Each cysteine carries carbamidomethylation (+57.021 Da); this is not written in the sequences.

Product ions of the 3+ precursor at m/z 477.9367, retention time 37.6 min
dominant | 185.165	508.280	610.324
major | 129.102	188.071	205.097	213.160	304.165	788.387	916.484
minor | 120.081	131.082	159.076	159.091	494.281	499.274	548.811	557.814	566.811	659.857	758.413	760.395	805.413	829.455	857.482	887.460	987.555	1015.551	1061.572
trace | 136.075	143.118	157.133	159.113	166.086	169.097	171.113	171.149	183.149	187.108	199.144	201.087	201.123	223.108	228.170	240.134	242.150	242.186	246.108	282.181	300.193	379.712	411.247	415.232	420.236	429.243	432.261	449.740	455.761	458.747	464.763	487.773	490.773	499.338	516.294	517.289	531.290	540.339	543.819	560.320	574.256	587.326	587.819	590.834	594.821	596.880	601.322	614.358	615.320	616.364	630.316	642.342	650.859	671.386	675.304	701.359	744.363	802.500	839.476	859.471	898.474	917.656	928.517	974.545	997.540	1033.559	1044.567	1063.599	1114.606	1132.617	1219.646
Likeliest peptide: IVSASGDRTIKVW (prob. 99%)
Modifications: none | Monoisotopic mass: 1430.7882 Da | Precursor mass error: +0.1 ppm | Bond coverage: 10 of 12 | Neutral mass: 1430.788 Da
Interpreted peaks:
205.097	y1 +W
304.165	y2 +V
432.261	y3 +K
802.500	y6 +RTI
974.545	y8 +GD
487.773	y8^2
1061.572	y9 +S
531.290	y9^2
1132.617	y10 +A
566.811	y10^2
1219.646	y11 +S
610.324	y11^2
659.857	y12^2 +V
213.160	b2 +IV
300.193	b3 +S
630.316	b7
887.460	b9 +RT
614.358	b12^2 +IKV
415.232	y3-NH3
1044.567	y9-NH3
1114.606	y10-H2O
557.814	y10-H2O^2
601.322	y11-H2O^2
650.859	y12-H2O^2
282.181	b3-H2O
185.165	a2
131.082	int. SA-CO
159.076	int. SA
159.113	int. VS-CO
169.097	int. VS-H2O
187.108	int. VS
228.170	int. KV
242.186	int. IK
246.108	int. SAS
499.338	int. RTIK
159.091	imm(W)

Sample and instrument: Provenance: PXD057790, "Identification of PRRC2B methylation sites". This sample is of Homo sapiens origin. Anti-HA immunoprecipitation from HEK 293T cells; S-trap digestion with chymotrypsin, reduction and alkylation, Oasis HLB cleanup; nanoAcquity nanoLC on Q Exactive Plus, DDA Top10; Proteome Discoverer search for arginine methylation. The protease used was chymotrypsin. Fragmentation used: HCD.